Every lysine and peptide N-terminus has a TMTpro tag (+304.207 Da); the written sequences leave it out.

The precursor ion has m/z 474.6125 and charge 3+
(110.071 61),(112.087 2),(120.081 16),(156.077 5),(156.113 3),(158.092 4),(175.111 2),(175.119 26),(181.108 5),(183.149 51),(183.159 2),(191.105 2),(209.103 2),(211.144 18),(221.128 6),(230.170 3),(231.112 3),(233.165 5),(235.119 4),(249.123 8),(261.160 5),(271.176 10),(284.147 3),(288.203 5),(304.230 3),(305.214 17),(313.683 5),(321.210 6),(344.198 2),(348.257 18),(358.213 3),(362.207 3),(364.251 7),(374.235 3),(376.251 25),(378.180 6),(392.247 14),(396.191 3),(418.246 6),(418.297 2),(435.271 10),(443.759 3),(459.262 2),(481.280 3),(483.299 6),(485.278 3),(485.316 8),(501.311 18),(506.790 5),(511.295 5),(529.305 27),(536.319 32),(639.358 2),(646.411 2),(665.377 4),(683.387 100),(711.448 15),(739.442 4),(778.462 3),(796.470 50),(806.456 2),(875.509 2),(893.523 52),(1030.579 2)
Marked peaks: 175.119 [y1+], 288.203 [y2+], 435.271 [y3+], 536.319 [y4+], 683.387 [y5+], 796.470 [y6+], 893.523 [y7+], 376.251 [b1+], 529.305 [b2+], 313.683 [b3++], 739.442 [b4+], 443.759 [b5++], 158.092 [y1-NH3+], 271.176 [y2-NH3+], 418.246 [y3-NH3+], 665.377 [y5-H2O+], 778.462 [y6-H2O+], 875.509 [y7-H2O+], 511.295 [b2-H2O+], 485.278 [b6-H2O++], 348.257 [a1+], 501.311 [a2+], 711.448 [a4+], 183.149 [internal PL-CO], 211.144 [internal PL], 221.128 [internal FT-CO], 231.112 [internal FT-H2O], 233.165 [internal LF-CO], 249.123 [internal FT], 261.160 [internal LF], 344.198 [internal LFT-H2O], 358.213 [internal PLF], 362.207 [internal LFT], 378.180 [internal FTF-H2O], 396.191 [internal FTF], 459.262 [internal PLFT], 110.071 [H immonium], 112.087 [R-NH3 immonium], 120.081 [F immonium], 305.214 [intact tag]
Proposed peptides:
- AH(+15.99)PLFTFLR (0.65)

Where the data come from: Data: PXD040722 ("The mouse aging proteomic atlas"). The analysed material came from Mus musculus. Experimental condition: strain: C57BL/6J; genotype: wild type; mixed in run: ages 6, 15, 24 and 30 months. The protease used was trypsin. Data acquired on Orbitrap Fusion Lumos.